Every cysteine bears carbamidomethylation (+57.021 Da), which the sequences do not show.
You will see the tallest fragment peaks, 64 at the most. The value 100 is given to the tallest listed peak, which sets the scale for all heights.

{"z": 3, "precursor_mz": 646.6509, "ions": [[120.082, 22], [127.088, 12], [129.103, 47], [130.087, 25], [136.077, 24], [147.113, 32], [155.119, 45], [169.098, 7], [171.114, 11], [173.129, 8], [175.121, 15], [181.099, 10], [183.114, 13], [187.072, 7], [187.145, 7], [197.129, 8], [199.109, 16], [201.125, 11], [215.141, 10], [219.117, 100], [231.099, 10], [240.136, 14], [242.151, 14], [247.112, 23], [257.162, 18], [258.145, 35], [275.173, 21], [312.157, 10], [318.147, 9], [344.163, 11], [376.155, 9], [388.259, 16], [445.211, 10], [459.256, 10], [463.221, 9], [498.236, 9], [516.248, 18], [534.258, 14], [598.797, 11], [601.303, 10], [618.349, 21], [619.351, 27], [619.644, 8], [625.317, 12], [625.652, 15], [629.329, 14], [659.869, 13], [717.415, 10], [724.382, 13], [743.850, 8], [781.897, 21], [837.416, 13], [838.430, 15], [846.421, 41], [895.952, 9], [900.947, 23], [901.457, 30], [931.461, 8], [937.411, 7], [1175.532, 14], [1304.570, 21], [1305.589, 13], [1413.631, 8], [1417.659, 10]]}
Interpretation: M(+15.99)VEDEFRNPSVTEIQK
Est. probability: 0.99
Other contenders: none found
Formula: C82H132N22O30S
Theoretical neutral mass: 1936.9200 Da
Precursor error: +5.6 ppm
Explained intensity: 50%
Measured neutral mass: 1936.931 Da
Peak identities:
| m/z | ion |
|---|---|
| 120.08 | immonium F |
| 129.10 | y1-H2O |
| 130.09 | y1-NH3 |
| 147.11 | y1 |
| 183.11 | b2-CH4SO |
| 219.12 | a2 |
| 247.11 | b2 |
| 257.16 | y2-H2O |
| 258.15 | y2-NH3 |
| 275.17 | y2 |
| 312.16 | b3-CH4SO |
| 376.16 | b3 |
| 388.26 | y3 |
| 618.35 | y5 |
| 625.32 | p-CH4SO+++ |
| 625.65 | p-CH4SO+++ isotope |
| 659.87 | y11++ |
| 717.42 | y6 |
| 724.38 | y12++ |
| 781.90 | y13++ |
| 837.42 | y14-H2O++ |
| 846.42 | y14++ |
| 895.95 | y15++ |

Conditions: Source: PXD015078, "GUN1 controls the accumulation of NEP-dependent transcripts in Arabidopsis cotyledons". Sample source (organism): Arabidopsis thaliana. Soluble proteins from ground 6 DAS seedlings in HEPES buffer, short SDS-PAGE, in-gel trypsin digestion; nanoLC on a 40 cm C18 column, 60 min gradient, Q Exactive HF DDA (top 30). The digest was prepared with trypsin.